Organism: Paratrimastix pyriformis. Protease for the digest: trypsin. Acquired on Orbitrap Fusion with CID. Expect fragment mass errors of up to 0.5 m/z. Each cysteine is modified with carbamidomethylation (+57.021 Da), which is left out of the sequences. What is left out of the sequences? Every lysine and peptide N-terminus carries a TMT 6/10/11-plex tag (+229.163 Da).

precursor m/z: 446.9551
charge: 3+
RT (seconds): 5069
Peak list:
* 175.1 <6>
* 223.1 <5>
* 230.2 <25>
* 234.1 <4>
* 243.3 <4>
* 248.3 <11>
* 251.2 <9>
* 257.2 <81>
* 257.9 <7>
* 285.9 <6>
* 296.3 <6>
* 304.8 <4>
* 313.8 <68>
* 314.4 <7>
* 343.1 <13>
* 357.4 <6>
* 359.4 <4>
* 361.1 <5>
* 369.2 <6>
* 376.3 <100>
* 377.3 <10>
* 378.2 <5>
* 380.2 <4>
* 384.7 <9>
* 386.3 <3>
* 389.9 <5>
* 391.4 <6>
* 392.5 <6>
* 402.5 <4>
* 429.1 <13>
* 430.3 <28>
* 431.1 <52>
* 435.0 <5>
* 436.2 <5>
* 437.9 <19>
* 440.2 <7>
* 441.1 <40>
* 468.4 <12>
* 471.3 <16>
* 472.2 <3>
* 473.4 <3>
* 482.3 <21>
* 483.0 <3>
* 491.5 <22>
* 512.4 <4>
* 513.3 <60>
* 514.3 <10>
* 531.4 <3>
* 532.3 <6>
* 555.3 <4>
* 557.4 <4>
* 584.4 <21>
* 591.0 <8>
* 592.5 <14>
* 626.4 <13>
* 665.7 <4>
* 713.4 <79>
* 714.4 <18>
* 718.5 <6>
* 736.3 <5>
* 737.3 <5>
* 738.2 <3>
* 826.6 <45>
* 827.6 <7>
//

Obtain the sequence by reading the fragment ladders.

In neutral form, the 3+ precursor at m/z 446.9551 has a mass of 1337.843 Da.

The y series goes from the C-terminus, and its starting value is water plus a proton (19.018):
y1 376.3: +357.3 = K(+229.16)
y2 513.3: +137.0 = H
y3 626.4: +113.1 = L/I
Delta (MH+ - last y): 712.5 = a gap that this step does not resolve

b series, N-terminal residue first, counted from a proton (1.007):
b1 343.1: +342.1 = L/I with the terminal +229.16
b2 471.3: +128.2 = Q
b3 584.4: +113.1 = L/I
b4 713.4: +129.0 = E
b5 826.6: +113.2 = L/I
MH+ less water exceeds the last b ion by 494.2, corresponding to a gap that fits H + K(+229.16) (order open)

The matched peptide reads IQLELHK and has a calculated mass of 1337.844 Da. Telling L from I takes more than these masses.

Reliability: 99%
Interpreted peaks: y(2)++ (257.2), y(3)++ (313.8), b(1) (343.1), y(1) (376.3), y(1) isotope (377.3), parent-H2O+++ (441.1), b(2) (471.3), b(2) isotope (472.2), b(6)++ (482.3), y(2) (513.3), y(2) isotope (514.3), b(3) (584.4), y(3) (626.4), b(4) (713.4), b(4) isotope (714.4), b(5) (826.6), b(5) isotope (827.6)